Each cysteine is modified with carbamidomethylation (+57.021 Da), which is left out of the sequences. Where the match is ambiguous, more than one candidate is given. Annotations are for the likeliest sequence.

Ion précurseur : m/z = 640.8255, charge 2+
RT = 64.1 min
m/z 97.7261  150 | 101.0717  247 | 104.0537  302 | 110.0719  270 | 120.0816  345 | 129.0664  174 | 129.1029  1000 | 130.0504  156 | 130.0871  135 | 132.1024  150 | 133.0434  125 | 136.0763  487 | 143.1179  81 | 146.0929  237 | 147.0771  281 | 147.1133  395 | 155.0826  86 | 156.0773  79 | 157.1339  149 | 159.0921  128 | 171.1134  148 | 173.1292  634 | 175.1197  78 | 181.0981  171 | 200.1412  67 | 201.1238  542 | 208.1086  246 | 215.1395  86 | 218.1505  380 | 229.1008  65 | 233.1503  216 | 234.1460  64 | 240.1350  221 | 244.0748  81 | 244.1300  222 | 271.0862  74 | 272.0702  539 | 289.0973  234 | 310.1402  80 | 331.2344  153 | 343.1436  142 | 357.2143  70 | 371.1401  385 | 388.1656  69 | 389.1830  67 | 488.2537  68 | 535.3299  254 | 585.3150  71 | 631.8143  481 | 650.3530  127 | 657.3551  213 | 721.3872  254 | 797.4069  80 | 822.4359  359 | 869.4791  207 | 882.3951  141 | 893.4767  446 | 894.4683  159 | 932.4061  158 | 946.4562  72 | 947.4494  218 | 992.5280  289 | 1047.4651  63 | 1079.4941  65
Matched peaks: 147.1133 (y1 +K), 218.1505 (y2 +A), 331.2344 (y3 +I), 535.3299 (y5 +GF), 650.3530 (y6 +D), 721.3872 (y7 +A), 822.4359 (y8 +T), 893.4767 (y9 +A), 289.0973 (b2 +QC), 388.1656 (b3 +V), 129.1029 (y1-H2O), 130.0871 (y1-NH3), 200.1412 (y2-H2O), 201.1238 (y2-NH3), 271.0862 (b2-H2O), 272.0702 (b2-NH3), 371.1401 (b3-NH3), 101.0717 (a1), 631.8143 (parent-H2O^2+), 143.1179 (internal-VA-CO), 171.1134 (internal-VA), 244.1300 (internal-ATA), 120.0816 (immonium F), 133.0434 (immonium C(cam))
Ranked matches:
1. QCVATADGFIAK: high
Molecular formula: C55H89N15O18S
Intensity explained: 51%
Cleavages seen: 9 of 11
Source protein: Uncharacterized protein (NEMVEDRAFT_v1g245535, A7SIT4)
Residues: 125-136
Observed mass: 1279.636 Da
Stretches of unproven order: Q1-C2, G8-F9

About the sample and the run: The sample comes from Nematostella vectensis. Sample conditions: material: whole polyps (3 females pooled); strain: North Carolina population; treatment: control (20 °C, normal conditions). Cleaved with trypsin. Acquired on Q Exactive with HCD.